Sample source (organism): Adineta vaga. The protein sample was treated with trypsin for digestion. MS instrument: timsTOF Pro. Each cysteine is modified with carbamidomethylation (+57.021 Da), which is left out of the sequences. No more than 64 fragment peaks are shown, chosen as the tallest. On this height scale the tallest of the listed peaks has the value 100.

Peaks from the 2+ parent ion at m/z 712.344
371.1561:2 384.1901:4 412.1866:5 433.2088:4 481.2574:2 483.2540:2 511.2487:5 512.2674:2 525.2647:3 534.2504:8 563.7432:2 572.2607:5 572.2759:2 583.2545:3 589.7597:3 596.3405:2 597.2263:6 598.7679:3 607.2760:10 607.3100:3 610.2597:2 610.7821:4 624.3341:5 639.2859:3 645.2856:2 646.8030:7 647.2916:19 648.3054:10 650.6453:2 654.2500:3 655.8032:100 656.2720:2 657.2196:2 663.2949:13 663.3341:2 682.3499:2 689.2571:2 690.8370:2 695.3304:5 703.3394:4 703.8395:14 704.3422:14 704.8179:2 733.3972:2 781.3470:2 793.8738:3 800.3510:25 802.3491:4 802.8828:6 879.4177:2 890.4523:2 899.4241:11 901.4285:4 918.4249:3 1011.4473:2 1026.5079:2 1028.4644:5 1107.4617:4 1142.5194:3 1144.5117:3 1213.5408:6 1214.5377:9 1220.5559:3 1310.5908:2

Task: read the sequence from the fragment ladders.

The 2+ precursor ion, m/z 712.344, has neutral mass 1422.673 Da.

Starting from water plus a proton (19.018), the y series reads from the C-terminus:
y(n) 433.2088: +414.1910 = a stretch that the mass alone does not identify
y(n) 534.2504: +101.0416 = T
y(n) 663.2949: +129.0445 = E
y(n) 800.3510: +137.0561 = H
y(n) 899.4241: +99.0731 = V
y(n) 1028.4644: +129.0403 = E
y(n) 1142.5194: +114.0550 = N
y(n) 1213.5408: +71.0214 = A
y(n) 1310.5908: +97.0500 = P
Delta (MH+ - last y): 113.09 = L/I

Beginning at a proton (1.007), read the b ions from the N-terminus:
b(n) 525.2647: +524.2574 = a stretch that the mass alone does not identify
b(n) 624.3341: +99.0694 = V
b(n) 890.4523: +266.1182 = possibly E + H
b(n) 1220.5559: +330.1036 = a stretch that the mass alone does not identify
MH+ less water exceeds the last b ion by 185.11, corresponding to possibly G + K

Across the two ladders, b 1220.5559 to the complement of y 433.2088: 229.08 = possibly D + N

Together the steps give LPANEVHET{229.08}{185.11}, with each open stretch written as its mass. Mass does not tell L from I, so L stands for either.

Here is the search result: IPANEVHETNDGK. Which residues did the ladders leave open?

229.08 Da is ND, whose residues add up to 229.070.
185.11 Da is GK, whose residues add up to 185.116.
Its calculated mass is 1422.674 Da, and the precursor gives 1422.673.

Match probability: 99%
Labelled peaks: 433.2088: y4+ | 511.2487: int(PANEV) | 525.2647: b5+ | 534.2504: y5+ | 596.3405: a6+ | 598.7679: y11-NH3++ | 607.2760: y11++ | 607.3100: b6-NH3+ | 610.7821: b11++ | 624.3341: b6+ | 639.2859: b12++ | 645.2856: y6-H2O+ | 646.8030: y12-H2O++ | 647.2916: y12-NH3++ | 648.3054: int(PANEVH) | 655.8032: y12++ | 663.2949: y6+ | 703.3394: parent-H2O++ | 703.8395: parent-NH3++ | 704.3422: parent-NH3++ isotope | 800.3510: y7+ | 890.4523: b8+ | 899.4241: y8+ | 1011.4473: y9-NH3+ | 1028.4644: y9+ | 1142.5194: y10+ | 1213.5408: y11+ | 1214.5377: y11+ isotope | 1220.5559: b11+ | 1310.5908: y12+